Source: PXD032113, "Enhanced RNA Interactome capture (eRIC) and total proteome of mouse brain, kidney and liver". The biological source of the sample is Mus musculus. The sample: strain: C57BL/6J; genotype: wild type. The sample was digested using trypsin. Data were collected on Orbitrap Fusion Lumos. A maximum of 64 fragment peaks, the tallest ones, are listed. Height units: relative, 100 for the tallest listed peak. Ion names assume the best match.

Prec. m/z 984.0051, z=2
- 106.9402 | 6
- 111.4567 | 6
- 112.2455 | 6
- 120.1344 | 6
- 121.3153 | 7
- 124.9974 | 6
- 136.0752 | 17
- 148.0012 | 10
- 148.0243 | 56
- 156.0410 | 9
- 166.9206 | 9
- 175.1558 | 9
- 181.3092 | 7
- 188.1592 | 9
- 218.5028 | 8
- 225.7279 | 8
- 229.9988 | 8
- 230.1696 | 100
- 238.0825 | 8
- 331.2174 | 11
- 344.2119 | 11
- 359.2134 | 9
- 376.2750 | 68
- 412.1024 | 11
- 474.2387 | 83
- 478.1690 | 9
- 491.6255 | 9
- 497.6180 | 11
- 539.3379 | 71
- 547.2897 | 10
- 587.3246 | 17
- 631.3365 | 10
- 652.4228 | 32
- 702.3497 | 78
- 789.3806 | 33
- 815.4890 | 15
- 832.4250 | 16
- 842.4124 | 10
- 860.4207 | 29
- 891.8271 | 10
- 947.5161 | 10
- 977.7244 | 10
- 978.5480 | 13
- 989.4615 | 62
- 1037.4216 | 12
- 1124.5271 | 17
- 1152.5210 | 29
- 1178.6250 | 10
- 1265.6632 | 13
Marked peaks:
- y1, 376.2750
- y2, 539.3379
- y3, 652.4228
- y4, 815.4890
- y5, 978.5480
- y7, 1178.6250
- y8, 1265.6632
- b1, 359.2134
- b2, 474.2387
- b3, 587.3246
- b4, 702.3497
- b5, 789.3806
- b6, 860.4207
- b7, 989.4615
- b8, 1152.5210
- b6-H2O, 842.4124
- a1, 331.2174
- a6, 832.4250
- a8, 1124.5271
- Imm-Y, 136.0752
- intact tag, 230.1696
Proposed peptides:
1) (tmt)-EDLDSAEYYLYK(tmt) (prob. 99%)
Molecular formula: C85[13C]8H137N15[15N]2O29 | Theoretical neutral mass: 1965.9977 Da | Mass error: -1.1 ppm | Matched intensity: 72% | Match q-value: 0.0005 | Protein match: Small ribosomal subunit protein mS27 (Mrps27, Q8BK72) | Location: 83-94 | Precursor neutral mass: 1965.996 Da | Stretches of unproven order: none